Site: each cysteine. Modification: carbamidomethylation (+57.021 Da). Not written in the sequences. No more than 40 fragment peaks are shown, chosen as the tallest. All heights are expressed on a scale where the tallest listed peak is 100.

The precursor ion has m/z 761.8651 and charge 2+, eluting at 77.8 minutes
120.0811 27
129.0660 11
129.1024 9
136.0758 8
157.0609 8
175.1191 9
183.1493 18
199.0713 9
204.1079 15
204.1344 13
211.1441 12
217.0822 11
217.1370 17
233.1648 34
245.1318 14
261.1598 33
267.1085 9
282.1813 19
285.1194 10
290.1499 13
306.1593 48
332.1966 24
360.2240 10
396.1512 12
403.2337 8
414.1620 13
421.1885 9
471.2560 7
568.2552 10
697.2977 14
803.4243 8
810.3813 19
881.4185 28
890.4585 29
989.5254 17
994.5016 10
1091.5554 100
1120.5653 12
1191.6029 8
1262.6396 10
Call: AGSSEPLAIEFDMR (prob. 0.99)
PTMs: none
Elemental formula: C65H103N17O23S
Calculated monoisotopic mass: 1521.7133 Da
Precursor error: +1.5 ppm
Cleavages seen: 10 of 13
Order taken from the database: A1-G2, S3-E5
Fragment assignments: 120.0811 -> imm F; 129.0660 -> b2; 175.1191 -> y1; 183.1493 -> int. PL-CO; 199.0713 -> int. SE-H2O; 211.1441 -> int. PL; 217.0822 -> int. SE; 282.1813 -> int. PLA; 285.1194 -> b4-H2O; 306.1593 -> y2; 414.1620 -> b5-H2O; 421.1885 -> y3; 568.2552 -> y4; 697.2977 -> y5; 810.3813 -> y6; 881.4185 -> y7; 994.5016 -> y8; 1091.5554 -> y9
Probably mixed in: IFAAMVSSLDQGVGK, 2+, precursor 761.90. Ions: 204.1344 -> y2; 261.1598 -> b2; 332.1966 -> b3; 360.2240 -> y4; 403.2337 -> b4; 803.4243 -> y8; 890.4585 -> y9; 989.5254 -> y10; 1120.5653 -> y11; 1191.6029 -> y12; 1262.6396 -> y13

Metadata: Proteins were digested with trypsin. Which instrument? Q Exactive.